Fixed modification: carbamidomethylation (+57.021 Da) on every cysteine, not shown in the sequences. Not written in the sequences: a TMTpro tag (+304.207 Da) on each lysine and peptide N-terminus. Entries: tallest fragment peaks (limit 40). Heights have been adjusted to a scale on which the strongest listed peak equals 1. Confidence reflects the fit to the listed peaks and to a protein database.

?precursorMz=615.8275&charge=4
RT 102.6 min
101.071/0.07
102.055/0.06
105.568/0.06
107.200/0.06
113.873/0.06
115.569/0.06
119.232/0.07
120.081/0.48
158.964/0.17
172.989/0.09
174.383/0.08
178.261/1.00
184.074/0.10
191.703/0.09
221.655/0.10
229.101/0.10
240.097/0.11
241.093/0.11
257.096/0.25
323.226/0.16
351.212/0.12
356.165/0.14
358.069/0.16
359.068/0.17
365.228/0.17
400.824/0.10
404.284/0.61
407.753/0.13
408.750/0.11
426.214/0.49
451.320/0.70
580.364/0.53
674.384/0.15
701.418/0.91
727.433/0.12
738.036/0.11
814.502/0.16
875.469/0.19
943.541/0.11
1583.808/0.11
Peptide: VPAELEQIMDSDTFEK 0.90
Molecular formula: C96[13C]14H176N20[15N]4O36S
Cleavages seen: 7 of 15
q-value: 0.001
From protein: CAAX prenyl protease 1 homolog (Zmpste24, Q80W54)
Protein's organism: Mus musculus
Neutral mass: 2459.281 Da
Peak assignments: 451.32 = y1+, 580.36 = y2+, 727.43 = y3+, 404.28 = b1+, 701.42 = b4+, 814.50 = b5+, 943.54 = b6+, 101.07 = Imm-Q, 102.06 = Imm-E, 120.08 = Imm-F

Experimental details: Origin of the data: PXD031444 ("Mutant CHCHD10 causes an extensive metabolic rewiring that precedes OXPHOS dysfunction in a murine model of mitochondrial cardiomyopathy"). The sample originates from Mus musculus. Recorded for this sample: material: heart. Digestion of the proteins employed trypsin. Instrument used: Orbitrap Fusion Lumos. Fragmentation used: HCD.